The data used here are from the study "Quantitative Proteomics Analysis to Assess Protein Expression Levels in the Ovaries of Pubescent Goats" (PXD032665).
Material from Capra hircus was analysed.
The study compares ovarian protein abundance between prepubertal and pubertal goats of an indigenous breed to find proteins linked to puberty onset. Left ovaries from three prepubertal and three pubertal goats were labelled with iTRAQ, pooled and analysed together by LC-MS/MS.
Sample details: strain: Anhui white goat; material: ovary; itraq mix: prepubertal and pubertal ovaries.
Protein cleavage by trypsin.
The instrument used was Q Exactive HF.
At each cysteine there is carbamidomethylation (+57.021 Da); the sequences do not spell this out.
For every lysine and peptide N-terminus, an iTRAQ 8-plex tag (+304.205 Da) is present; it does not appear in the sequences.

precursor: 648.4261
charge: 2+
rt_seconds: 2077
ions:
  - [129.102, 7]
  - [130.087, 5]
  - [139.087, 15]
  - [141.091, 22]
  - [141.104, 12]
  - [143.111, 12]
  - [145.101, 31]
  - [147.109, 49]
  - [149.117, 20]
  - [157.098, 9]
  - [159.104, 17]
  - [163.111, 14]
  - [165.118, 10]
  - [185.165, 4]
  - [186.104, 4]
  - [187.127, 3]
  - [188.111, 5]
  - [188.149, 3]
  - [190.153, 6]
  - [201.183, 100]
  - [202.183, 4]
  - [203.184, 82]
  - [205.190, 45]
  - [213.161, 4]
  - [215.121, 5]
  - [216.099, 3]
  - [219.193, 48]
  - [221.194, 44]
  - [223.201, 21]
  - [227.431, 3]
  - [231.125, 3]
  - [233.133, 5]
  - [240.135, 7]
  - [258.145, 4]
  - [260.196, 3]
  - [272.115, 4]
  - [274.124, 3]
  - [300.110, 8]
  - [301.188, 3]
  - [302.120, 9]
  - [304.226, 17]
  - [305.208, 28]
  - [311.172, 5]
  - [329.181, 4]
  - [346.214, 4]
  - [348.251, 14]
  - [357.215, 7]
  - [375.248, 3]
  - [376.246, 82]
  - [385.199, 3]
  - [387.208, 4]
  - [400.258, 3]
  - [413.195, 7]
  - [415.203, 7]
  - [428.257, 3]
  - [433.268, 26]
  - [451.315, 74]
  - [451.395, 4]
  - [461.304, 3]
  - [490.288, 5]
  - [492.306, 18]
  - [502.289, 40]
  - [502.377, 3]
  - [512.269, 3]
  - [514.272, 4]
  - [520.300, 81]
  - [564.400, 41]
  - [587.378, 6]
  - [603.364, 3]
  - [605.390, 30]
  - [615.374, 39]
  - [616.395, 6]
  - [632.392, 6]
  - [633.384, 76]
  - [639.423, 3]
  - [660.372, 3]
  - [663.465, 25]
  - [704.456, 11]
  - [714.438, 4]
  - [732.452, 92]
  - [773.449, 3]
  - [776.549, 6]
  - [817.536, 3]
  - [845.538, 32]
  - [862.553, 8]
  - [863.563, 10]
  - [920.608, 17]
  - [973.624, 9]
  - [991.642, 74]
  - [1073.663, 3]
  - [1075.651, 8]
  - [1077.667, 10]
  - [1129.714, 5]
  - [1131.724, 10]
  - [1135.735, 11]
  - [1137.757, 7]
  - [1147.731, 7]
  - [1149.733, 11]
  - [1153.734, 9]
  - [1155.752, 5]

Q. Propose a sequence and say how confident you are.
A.
1. AGSIVLK: confident

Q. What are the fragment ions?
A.
258.145  int GSI
305.208  cleaved tag
348.251  a1
376.246  b1
433.268  b2
451.315  y1
492.306  a3
502.289  b3-H2O
520.300  b3
564.400  y2
605.390  a4
615.374  b4-H2O
633.384  b4
639.423  prec-H2O^2
663.465  y3
704.456  a5
714.438  b5-H2O
732.452  b5
776.549  y4
817.536  a6
845.538  b6
920.608  y6

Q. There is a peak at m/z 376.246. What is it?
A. What appears at m/z 376.246 is b1, namely the first residue (A), charge 1+.

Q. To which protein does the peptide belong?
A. Actin-related protein 2/3 complex subunit 5 (A0A8C2SLN6), residues 75 to 81; it is shared, with other genes numbering 6.

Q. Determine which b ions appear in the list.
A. b1, b2, b3, b4, b5 and b6.

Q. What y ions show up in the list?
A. y1, y2, y3, y4 and y6.